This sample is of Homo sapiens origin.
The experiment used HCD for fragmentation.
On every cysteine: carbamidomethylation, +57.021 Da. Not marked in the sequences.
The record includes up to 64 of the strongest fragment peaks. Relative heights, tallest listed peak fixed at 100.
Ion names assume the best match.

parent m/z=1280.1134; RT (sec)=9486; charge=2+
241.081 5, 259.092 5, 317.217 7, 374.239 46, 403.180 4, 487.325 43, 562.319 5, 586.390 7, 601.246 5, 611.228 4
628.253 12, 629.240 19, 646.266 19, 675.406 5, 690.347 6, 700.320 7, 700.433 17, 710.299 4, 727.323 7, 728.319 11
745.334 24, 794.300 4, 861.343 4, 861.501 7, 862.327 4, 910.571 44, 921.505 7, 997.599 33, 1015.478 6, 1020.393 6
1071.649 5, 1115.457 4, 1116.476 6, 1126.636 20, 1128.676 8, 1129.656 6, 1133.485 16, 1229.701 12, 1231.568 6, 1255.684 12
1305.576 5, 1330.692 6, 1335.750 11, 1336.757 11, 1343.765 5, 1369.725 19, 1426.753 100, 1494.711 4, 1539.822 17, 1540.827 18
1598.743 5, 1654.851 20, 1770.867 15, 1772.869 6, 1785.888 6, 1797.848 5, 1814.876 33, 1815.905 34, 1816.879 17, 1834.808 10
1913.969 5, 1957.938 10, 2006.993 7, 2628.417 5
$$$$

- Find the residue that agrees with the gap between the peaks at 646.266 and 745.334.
  The interval measures 99.068 and matches valine (V), residue mass 99.068.

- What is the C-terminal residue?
  K, lysine.

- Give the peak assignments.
  317.22 = y3, 374.24 = y4, 487.33 = y5, 586.39 = y6, 700.43 = y7, 910.57 = y9, 997.60 = y10, 1126.64 = y11, 1255.68 = y12, 1369.73 = y13, 1426.75 = y14, 1539.82 = y15, 1654.85 = y16, 1814.88 = y17, 1913.97 = y18, 403.18 = b4, 646.27 = b6, 745.33 = b7, 1020.39 = b9, 1133.49 = b10, 1797.85 = y17-NH3, 628.25 = b6-H2O, 629.24 = b6-NH3, 727.32 = b7-H2O, 1115.46 = b10-H2O, 241.08 = internal-EE-H2O, 259.09 = internal-EE, 1540.83 = y15 isotope

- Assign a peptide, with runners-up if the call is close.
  {"VSSEENVCDIGNEESPLNVLGGLK": "very high"}

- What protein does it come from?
  Biorientation of chromosomes in cell division protein 1-like 1 (BOD1L1, Q8NFC6), residues 2642 to 2665.